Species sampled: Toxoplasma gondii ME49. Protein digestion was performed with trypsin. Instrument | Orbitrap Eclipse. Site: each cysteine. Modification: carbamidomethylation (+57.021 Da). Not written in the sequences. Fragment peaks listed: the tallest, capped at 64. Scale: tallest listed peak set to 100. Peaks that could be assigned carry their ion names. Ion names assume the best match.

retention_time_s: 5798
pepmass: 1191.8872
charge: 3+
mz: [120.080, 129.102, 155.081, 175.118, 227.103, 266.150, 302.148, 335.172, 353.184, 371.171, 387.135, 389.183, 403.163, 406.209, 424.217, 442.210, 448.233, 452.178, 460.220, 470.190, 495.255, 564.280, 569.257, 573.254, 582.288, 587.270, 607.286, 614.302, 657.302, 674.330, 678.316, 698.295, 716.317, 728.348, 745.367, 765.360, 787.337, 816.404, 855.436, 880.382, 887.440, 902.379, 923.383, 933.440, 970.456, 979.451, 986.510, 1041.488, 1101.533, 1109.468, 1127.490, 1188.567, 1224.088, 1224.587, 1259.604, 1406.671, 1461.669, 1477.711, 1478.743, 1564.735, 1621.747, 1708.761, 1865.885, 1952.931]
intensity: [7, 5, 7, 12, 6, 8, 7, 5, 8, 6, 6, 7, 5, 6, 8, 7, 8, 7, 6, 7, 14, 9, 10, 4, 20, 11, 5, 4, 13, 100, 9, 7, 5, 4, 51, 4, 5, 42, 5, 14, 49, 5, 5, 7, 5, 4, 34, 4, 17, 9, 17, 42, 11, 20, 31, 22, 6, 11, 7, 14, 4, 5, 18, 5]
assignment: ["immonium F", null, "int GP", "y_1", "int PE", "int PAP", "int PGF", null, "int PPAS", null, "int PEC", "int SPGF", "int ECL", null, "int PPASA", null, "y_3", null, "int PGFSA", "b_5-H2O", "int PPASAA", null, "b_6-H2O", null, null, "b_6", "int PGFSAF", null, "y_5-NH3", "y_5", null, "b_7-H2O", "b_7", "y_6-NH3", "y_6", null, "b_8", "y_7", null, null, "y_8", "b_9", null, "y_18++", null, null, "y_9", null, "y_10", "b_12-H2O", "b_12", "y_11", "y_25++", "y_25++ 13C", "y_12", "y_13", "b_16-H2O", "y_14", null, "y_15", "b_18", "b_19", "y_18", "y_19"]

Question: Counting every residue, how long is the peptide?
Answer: Length: 37 residues.

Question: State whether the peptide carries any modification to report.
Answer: None to report.

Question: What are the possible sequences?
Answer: EAETGVEADGPAPPASAASPGFSAFASDVAAAPECLR
Posterior probability: 99%